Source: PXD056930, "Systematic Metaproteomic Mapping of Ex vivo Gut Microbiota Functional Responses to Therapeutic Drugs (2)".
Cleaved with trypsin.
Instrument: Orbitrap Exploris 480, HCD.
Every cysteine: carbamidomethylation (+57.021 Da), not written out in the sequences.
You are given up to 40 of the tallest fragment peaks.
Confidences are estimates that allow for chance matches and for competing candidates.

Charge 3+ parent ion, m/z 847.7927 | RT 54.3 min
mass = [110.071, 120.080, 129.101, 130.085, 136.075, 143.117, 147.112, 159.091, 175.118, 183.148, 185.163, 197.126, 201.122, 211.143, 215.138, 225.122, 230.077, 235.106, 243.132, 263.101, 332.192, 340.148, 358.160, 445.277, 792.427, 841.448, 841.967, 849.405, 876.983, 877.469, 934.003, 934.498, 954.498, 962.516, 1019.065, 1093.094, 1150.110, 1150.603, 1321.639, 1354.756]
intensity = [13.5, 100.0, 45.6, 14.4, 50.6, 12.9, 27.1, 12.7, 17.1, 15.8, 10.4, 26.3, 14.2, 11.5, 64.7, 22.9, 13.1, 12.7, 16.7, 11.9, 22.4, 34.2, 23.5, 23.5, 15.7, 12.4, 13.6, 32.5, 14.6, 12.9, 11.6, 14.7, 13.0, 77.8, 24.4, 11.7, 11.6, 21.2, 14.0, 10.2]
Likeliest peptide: EIDFLGNAVNNPERPFVAILGGAK (confidence 90%)
Mass error: +6.9 ppm
Annotated peaks: 120.080 [imm. F], 962.516 [y19²⁺], 215.138 [a2], 129.101 [y1-H2O], 340.148 [b3-H2O], 147.112 [y1], 1019.065 [y20²⁺], 445.277 [y5], 358.160 [b3], 225.122 [b2-H2O], 332.192 [y4], 1150.603 [y22²⁺ iso1], 243.132 [b2], 934.498 [y18²⁺ iso1], 876.983 [y17²⁺], 130.085 [y1-NH3], 201.122 [y2-NH3], 235.106 [int(DF-CO)], 263.101 [int(DF)], 1150.110 [y22²⁺], 934.003 [y18²⁺]